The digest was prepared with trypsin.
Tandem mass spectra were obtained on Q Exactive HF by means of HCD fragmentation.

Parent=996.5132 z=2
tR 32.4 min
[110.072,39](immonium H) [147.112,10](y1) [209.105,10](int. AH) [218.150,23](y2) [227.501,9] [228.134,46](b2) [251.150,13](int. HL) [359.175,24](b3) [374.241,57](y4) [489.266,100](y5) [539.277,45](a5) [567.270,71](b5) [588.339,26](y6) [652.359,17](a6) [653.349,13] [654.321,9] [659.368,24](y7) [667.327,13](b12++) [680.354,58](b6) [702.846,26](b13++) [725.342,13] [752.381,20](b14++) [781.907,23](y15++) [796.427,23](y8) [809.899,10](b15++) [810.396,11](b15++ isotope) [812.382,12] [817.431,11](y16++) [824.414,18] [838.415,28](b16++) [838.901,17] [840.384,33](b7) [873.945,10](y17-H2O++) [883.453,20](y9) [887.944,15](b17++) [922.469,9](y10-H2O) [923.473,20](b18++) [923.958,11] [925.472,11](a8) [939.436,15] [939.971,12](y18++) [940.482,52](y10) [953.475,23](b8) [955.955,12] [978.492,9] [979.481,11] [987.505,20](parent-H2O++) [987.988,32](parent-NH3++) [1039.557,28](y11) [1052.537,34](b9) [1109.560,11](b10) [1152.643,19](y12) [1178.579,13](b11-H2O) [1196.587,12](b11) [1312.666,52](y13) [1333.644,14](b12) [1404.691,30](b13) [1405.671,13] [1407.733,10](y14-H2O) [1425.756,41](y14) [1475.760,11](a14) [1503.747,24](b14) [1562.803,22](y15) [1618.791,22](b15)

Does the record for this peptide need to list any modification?
Yes, the following: carbamidomethylation on C7 and deamidation on N15.

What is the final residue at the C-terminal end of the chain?
Lysine, i.e. K.

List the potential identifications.
#1 INMAHLC[Carbamidomethyl]IVGSHAVN[Deamidated]GVAK 0.99

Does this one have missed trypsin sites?
No, none.